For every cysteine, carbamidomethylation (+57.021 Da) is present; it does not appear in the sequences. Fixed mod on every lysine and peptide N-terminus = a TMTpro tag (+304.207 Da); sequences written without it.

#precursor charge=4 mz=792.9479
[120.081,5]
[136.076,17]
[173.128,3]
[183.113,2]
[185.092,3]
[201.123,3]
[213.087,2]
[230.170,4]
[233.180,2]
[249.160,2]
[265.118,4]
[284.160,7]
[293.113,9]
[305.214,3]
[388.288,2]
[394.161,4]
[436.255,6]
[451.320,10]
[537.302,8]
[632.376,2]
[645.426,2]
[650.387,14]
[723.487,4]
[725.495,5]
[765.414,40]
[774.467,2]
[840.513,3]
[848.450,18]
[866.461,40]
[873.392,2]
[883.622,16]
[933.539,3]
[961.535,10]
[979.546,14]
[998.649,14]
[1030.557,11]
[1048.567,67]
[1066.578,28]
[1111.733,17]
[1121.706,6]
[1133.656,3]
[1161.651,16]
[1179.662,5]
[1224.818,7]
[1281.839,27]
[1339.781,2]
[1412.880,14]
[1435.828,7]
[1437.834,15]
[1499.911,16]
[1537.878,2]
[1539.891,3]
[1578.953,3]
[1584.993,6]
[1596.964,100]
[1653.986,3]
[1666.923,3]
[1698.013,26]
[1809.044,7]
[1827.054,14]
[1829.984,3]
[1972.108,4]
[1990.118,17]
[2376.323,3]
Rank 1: MTLDTLSIYETPSMGLLDKK
Certainty: 0.99
Modifications: only the fixed ones | Formula: C123[13C]21H241N25[15N]6O42S2 | Calculated mass: 3167.7643 Da | Precursor error: -0.6 ppm | Intensity explained: 84% | Cleavages seen: 19 of 19 | Organism: Rattus norvegicus | Stretches of unproven order: none
Explained peaks: 136.076 (immonium Y); 173.128 (internal LS-CO); 183.113 (internal LS-H2O); 185.092 (internal PS); 201.123 (internal LS); 265.118 (internal YE-CO); 293.113 (internal YE); 305.214 (tag ion); 394.161 (internal YET); 436.255 (b1); 451.320 (y1); 537.302 (b2); 632.376 (b3-H2O); 650.387 (b3); 765.414 (b4); 848.450 (b5-H2O); 866.461 (b5); 883.622 (y2); 961.535 (b6-H2O); 979.546 (b6); 998.649 (y3); 1048.567 (b7-H2O); 1066.578 (b7); 1111.733 (y4); 1161.651 (b8-H2O); 1179.662 (b8); 1224.818 (y5); 1281.839 (y6); 1412.880 (y7); 1499.911 (y8); 1578.953 (y9-H2O); 1596.964 (y9); 1698.013 (y10); 1809.044 (y11-H2O); 1827.054 (y11); 1972.108 (y12-H2O); 1990.118 (y12)

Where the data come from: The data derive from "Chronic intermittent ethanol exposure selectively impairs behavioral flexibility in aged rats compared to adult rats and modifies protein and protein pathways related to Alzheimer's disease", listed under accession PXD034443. Sample species: Rattus norvegicus. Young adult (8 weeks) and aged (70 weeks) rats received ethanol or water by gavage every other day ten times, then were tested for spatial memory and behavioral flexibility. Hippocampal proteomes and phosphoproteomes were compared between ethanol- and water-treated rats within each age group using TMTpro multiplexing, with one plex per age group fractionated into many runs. Recorded for this sample: material: hippocampus; time: aged (70 weeks old at start); tmt mix: ethanol gavage and water gavage rats; fraction: 13. The digest was prepared with trypsin. The spectra were recorded on Q Exactive HF.